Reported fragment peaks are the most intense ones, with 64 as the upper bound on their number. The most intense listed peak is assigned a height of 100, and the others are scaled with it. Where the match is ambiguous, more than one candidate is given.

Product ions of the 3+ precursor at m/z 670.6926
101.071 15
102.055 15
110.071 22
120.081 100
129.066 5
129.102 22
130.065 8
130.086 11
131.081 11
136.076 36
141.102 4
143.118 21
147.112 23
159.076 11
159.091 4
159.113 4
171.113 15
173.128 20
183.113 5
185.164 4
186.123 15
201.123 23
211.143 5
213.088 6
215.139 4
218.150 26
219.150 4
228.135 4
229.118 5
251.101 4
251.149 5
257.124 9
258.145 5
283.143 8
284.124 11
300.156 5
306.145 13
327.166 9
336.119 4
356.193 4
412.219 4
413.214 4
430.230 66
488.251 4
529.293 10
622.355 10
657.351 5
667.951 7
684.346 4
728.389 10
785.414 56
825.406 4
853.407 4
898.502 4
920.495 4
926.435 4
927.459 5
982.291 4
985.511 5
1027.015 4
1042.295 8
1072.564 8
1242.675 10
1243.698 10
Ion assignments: imm(Q) at 101.07 | imm(F) at 120.08 | internal GA at 129.07 | y(1)-H2O at 129.10 | y(1)-NH3 at 130.09 | a(2) at 131.08 | imm(Y) at 136.08 | internal GL-CO at 143.12 | y(1) at 147.11 | b(2) at 159.08 | internal GL at 171.11 | y(2)-NH3 at 201.12 | internal PD at 213.09 | y(2) at 218.15 | internal QV at 228.14 | internal YS at 251.10 | internal GAQ at 257.12 | internal GLS at 258.15 | internal PDA at 284.12 | b(3) at 306.15 | internal GAQV at 356.19 | y(4)-H2O at 412.22 | y(4) at 430.23 | y(5) at 529.29 | y(6) at 657.35 | y(7) at 728.39 | y(8) at 785.41 | b(8) at 825.41 | y(9) at 898.50 | b(9)-H2O at 920.50 | y(11) at 1072.56 | y(13) at 1242.68
Suggested sequence: SAFYSIVGLSSLGAQVPDAK, 99%
Modified residues: none; Elemental formula: C91H144N22O29; Calculated mass: 2009.0470 Da; Precursor mass error: +4.5 ppm; Observed mass: 2009.056 Da; Order not shown by the fragments: S1-A2, Y4-V7, P17-D18

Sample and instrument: Species of origin: Homo sapiens. Experimental condition: method: Q Exactive, LC-MS/MS. Fragmentation: HCD.